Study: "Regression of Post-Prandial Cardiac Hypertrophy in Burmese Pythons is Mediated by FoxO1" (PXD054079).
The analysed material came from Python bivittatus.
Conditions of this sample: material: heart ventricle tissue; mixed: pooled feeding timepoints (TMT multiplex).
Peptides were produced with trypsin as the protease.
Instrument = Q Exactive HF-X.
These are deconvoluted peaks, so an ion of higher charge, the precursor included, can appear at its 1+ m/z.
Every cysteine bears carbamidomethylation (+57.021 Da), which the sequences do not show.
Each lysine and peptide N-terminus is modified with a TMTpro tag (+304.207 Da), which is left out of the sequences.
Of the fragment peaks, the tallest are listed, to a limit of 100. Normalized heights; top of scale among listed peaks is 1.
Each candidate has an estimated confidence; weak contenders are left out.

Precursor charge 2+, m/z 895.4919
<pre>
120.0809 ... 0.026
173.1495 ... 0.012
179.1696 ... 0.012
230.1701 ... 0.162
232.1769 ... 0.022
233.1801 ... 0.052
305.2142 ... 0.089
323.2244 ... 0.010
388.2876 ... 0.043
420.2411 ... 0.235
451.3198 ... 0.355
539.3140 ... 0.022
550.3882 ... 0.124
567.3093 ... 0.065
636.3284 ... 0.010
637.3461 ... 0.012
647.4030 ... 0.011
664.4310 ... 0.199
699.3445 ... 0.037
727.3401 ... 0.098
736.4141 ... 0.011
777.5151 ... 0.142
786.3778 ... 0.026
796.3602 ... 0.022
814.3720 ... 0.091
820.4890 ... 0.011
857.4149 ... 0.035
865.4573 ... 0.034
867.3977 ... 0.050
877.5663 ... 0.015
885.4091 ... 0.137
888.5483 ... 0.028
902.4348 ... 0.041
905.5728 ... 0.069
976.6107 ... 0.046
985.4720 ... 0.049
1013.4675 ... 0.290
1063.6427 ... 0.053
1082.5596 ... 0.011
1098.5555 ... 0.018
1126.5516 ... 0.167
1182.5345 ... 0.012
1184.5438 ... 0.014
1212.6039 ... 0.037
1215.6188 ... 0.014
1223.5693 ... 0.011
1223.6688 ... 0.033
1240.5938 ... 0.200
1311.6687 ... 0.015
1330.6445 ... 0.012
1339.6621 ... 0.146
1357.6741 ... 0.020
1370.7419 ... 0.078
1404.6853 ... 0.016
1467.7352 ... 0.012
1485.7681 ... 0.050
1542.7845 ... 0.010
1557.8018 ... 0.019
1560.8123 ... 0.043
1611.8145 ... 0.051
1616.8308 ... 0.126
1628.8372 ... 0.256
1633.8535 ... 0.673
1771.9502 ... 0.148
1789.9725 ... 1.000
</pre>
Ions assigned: 1789.9725 [prec], 451.3198 [y1], 1013.4675 [b6], 420.2411 [b1], 1240.5938 [b8], 664.4310 [y3], 1126.5516 [b7], 1339.6621 [b9], 777.5151 [y4], 885.4091 [b5], 550.3882 [y2], 727.3401 [b3], 814.3720 [b4], 305.2142 [intact tag], 1370.7419 [y9], 905.5728 [y5], 567.3093 [b2], 1063.6427 [y7], 867.3977 [b5-18], 985.4720 [a6], 976.6107 [y6], 699.3445 [a3], 1212.6039 [a8], 857.4149 [a5], 1223.6688 [y8], 888.5483 [y5-17], 786.3778 [a4], 120.0809 [imm F], 539.3140 [a2], 796.3602 [b4-18], 1098.5555 [a7], 1311.6687 [a9], 1223.5693 [b8-17], 647.4030 [y3-17]
Proposed peptide: DFCSAQLNVK [very strong]
Modified residues: only the fixed ones
Formula: C66[13C]14H130N16[15N]4O23S
Monoisotopic mass: 1788.9690 Da
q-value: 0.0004
Source protein: Titin (TTN, A0A9F5I8Y1)
Location: 5903-5912
Observed mass: 1788.969 Da
Order not shown by the fragments: none